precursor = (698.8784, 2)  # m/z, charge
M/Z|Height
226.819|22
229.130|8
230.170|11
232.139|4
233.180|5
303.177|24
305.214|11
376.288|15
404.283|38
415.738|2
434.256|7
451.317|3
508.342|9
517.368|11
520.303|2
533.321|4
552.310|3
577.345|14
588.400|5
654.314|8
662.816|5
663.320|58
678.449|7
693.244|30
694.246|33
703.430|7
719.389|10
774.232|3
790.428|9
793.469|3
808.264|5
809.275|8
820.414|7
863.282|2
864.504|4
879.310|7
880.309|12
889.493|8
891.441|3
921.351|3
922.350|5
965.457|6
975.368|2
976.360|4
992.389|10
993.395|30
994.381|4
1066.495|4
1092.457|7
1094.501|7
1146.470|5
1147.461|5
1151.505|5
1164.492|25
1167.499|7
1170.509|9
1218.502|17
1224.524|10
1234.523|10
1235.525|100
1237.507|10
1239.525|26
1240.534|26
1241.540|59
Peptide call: [TMTpro]-SGAQGDAFLAR
Posterior probability: 0.90
Mods: a TMTpro tag on the N-terminus; Elemental formula: C54[13C]7H98N16[15N]2O19; Calculated mass: 1395.7431 Da; Intensity explained: 6%; Bonds covered: 3 of 10; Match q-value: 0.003; Measured neutral mass: 1395.742 Da; Order taken from the database: S1-A3, Q4-D6, F8-R11
Peak assignments: y5 577.345; b3 +[TMTpro]-SGA 520.303; b6 +QGD 820.414; b7 +A 891.441; y2-NH3 229.130; whole tag 305.214

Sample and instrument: Enzymatic digestion was performed using trypsin. Measured on Orbitrap Fusion Lumos.